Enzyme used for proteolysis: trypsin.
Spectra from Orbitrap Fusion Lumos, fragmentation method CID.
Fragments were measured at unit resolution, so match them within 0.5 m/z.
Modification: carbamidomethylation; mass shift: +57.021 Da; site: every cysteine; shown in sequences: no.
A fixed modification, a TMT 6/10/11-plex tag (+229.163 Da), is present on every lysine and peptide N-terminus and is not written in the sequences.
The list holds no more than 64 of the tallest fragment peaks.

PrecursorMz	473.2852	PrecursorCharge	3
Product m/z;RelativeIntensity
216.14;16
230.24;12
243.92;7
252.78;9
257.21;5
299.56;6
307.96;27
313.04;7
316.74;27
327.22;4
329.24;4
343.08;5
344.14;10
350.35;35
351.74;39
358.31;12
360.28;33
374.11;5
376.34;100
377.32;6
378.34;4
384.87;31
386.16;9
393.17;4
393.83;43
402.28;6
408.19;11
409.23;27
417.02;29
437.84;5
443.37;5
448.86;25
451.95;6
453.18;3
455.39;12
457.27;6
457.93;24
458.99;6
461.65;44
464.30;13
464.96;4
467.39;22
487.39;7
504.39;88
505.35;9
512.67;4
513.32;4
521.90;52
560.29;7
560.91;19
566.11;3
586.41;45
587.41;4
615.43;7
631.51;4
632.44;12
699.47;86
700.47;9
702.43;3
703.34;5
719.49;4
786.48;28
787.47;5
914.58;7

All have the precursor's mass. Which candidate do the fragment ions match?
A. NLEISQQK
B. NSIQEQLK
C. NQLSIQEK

It is A, NLEISQQK. b and y ions matched: 14 for A, 4 for B and 7 for C.

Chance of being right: 99%
Fragment annotation: y2²⁺ = 252.78; y3²⁺ = 316.74; b1 = 344.14; b4²⁺ = 350.35; y1-H2O = 358.31; y4²⁺ = 360.28; y1 = 376.34; y1+i = 377.32; b5-H2O²⁺ = 384.87; b5²⁺ = 393.83; y5²⁺ = 417.02; b6-H2O²⁺ = 448.86; b2 = 457.27; b6²⁺ = 457.93; parent-H2O³⁺ = 467.39; y2-NH3 = 487.39; y2 = 504.39; y2+i = 505.35; b7²⁺ = 521.90; b3 = 586.41; b3+i = 587.41; y3-NH3 = 615.43; y3 = 632.44; b4 = 699.47; b4+i = 700.47; y4-NH3 = 702.43; y4 = 719.49; b5 = 786.48; b5+i = 787.47; b6 = 914.58